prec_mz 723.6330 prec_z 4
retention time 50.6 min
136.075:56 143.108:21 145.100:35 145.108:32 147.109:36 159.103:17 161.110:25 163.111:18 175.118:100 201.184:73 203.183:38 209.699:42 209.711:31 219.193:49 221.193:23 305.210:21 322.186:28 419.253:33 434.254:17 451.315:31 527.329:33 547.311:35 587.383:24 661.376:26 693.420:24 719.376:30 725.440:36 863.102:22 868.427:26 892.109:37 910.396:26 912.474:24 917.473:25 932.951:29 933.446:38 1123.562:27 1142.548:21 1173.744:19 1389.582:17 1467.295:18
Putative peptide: (+304.21)-NQVC(+45.99)DNYYRPDLTK(+304.21)PALAR (0.90)
Elemental formula: C112[13C]14H203N35[15N]2O36S2
Theoretical neutral mass: 2890.5043 Da
Precursor mass error: -0.5 ppm
Order taken from the database: C4-D5, N6-R9, P10-D11, L12-K14, P15-A18
Ion assignments:
136.075:56 [imm Y] 143.108:21 [none] 145.100:35 [none] 145.108:32 [none] 147.109:36 [none] 159.103:17 [none] 161.110:25 [none] 163.111:18 [none] 175.118:100 [y(1)] 201.184:73 [none] 203.183:38 [none] 209.699:42 [none] 209.711:31 [none] 219.193:49 [none] 221.193:23 [none] 305.210:21 [cleaved tag] 322.186:28 [none] 419.253:33 [b(1)] 434.254:17 [none] 451.315:31 [none] 527.329:33 [y(5)] 547.311:35 [b(2)] 587.383:24 [y(8)++] 661.376:26 [y(14)+++] 693.420:24 [y(10)++] 719.376:30 [p-NH3++++] 725.440:36 [none] 863.102:22 [none] 868.427:26 [none] 892.109:37 [none] 910.396:26 [b(5)] 912.474:24 [none] 917.473:25 [none] 932.951:29 [none] 933.446:38 [none] 1123.562:27 [y(16)++] 1142.548:21 [none] 1173.744:19 [y(8)] 1389.582:17 [none] 1467.295:18 [none]

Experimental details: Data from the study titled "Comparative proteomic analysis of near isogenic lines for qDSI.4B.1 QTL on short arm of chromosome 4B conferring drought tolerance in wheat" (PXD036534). The biological material was derived from Triticum aestivum. Recorded for this sample: strain: near-isogenic line pair qDSI.4B.1-8; material: flag leaf; time: 7 days after anthesis; fraction: 8. Enzyme: trypsin. What were the spectra measured on? Q Exactive HF.